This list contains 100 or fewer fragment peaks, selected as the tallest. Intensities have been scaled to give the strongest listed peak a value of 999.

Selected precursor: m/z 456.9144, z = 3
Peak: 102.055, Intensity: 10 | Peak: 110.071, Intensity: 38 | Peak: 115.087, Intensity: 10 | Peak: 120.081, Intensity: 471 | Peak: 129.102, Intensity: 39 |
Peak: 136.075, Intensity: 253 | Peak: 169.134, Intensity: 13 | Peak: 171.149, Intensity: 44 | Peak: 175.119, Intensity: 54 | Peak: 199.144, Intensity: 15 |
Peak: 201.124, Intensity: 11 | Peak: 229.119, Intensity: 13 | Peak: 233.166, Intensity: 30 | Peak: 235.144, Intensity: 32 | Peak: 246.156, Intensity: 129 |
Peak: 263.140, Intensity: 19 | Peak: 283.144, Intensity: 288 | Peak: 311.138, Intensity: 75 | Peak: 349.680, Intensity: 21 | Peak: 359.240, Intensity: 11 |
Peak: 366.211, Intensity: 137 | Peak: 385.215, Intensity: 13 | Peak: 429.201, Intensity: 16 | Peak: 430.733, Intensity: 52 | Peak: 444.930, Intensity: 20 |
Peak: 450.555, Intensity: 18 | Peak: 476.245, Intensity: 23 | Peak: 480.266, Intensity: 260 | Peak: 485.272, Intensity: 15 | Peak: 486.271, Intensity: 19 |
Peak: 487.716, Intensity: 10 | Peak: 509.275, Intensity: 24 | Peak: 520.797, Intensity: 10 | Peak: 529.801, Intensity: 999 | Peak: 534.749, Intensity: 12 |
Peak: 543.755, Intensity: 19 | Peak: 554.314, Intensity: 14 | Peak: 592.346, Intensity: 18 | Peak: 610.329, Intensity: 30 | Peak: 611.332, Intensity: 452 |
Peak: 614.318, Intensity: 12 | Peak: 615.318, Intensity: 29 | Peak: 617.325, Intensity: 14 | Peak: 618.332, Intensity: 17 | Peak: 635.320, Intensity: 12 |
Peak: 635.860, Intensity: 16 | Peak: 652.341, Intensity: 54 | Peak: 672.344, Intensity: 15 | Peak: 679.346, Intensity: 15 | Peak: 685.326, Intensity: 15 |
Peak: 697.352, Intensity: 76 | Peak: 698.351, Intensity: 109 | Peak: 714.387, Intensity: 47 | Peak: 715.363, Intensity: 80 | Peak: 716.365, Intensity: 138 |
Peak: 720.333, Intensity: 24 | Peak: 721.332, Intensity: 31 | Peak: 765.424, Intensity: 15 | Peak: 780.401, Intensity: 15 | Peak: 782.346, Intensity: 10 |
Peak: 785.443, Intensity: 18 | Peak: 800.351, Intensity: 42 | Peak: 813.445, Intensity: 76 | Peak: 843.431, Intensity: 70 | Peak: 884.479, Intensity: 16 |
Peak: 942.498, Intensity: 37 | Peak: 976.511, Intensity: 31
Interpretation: FYVVEVRTEAR, probability 0.99
Formula: C62H97N17O18
Theoretical neutral mass: 1367.7197 Da
Mass error: +1.2 ppm
Matched intensity: 74%
Organism: Akkermansia muciniphila
Measured neutral mass: 1367.721 Da
Annotation:
102.055 → immonium E
120.081 → immonium F
136.075 → immonium Y
171.149 → internal VV-CO
175.119 → y1
199.144 → internal VV
201.124 → internal VE-CO
229.119 → internal VE
235.144 → internal YV-CO
246.156 → y2
263.140 → internal YV
283.144 → a2
311.138 → b2
366.211 → y6++
430.733 → y7++
476.245 → y4
480.266 → y8++
509.275 → b4
520.797 → y9-H2O++
529.801 → y9++
611.332 → y10++
615.318 → y5-NH3
714.387 → y6-NH3
843.431 → y7-NH3
942.498 → y8-NH3

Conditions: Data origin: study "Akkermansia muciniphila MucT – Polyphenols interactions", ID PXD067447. The specimen is from Akkermansia muciniphila ATCC BAA-835. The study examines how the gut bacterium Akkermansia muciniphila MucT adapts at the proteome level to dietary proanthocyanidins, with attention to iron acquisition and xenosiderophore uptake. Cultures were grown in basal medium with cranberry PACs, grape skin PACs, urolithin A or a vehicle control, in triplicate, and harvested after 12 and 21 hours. Sample conditions: strain: MucT (ATCC BAA-835); material: cells; medium: basal medium; treatment: vehicle control; time: 21 h. The proteins underwent trypsin digestion. Measured on Orbitrap Exploris 480 (HCD).